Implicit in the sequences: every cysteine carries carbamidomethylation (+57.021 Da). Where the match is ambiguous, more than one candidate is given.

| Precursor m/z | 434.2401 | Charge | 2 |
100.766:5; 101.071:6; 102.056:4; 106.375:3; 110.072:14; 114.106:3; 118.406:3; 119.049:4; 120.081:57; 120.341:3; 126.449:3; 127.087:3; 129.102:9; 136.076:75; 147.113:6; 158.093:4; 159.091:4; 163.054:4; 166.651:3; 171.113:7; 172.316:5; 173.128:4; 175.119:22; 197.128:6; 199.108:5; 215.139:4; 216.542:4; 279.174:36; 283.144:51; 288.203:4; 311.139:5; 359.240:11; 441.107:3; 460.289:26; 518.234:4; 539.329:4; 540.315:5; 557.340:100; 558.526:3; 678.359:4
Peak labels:
175.12 → y1
288.20 → y2
359.24 → y3
460.29 → y4
557.34 → y5
279.17 → y5 2+
311.14 → b2
158.09 → y1-NH3
539.33 → y5-H2O
540.32 → y5-NH3
283.14 → a2
171.11 → int(PT-CO)
199.11 → int(PT)
120.08 → Imm-F
136.08 → Imm-Y
Candidate: YFPTALR 0.99
Elemental formula: C42H62N10O10
Monoisotopic mass: 866.4650 Da
Matched intensity: 78%
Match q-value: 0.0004
Protein's organism: Mycobacterium tuberculosis
Precursor neutral mass: 866.466 Da
Residues whose order the peaks leave open: Y1-F2

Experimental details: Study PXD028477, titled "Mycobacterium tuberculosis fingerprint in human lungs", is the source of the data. Species listed for the study: Homo sapiens and Mycobacterium tuberculosis H37Rv. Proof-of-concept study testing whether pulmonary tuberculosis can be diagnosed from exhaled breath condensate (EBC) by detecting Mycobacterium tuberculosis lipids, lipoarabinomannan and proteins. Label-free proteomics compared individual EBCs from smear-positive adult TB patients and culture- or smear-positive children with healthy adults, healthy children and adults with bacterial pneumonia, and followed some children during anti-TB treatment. EBC lyophilised; 35 µg protein in 5% SDS, TCEP/chloroacetamide, S-Trap trypsin digestion; nanoLC C18 50 cm, 60 min gradient, Q Exactive HF-X DDA top12 HCD; Mascot search against human and M. tuberculosis H37Rv. Experimental condition: material: exhaled breath condensate; extract: total protein, trypsin digest. Digestion was done with trypsin. Instrument = Q Exactive HF-X.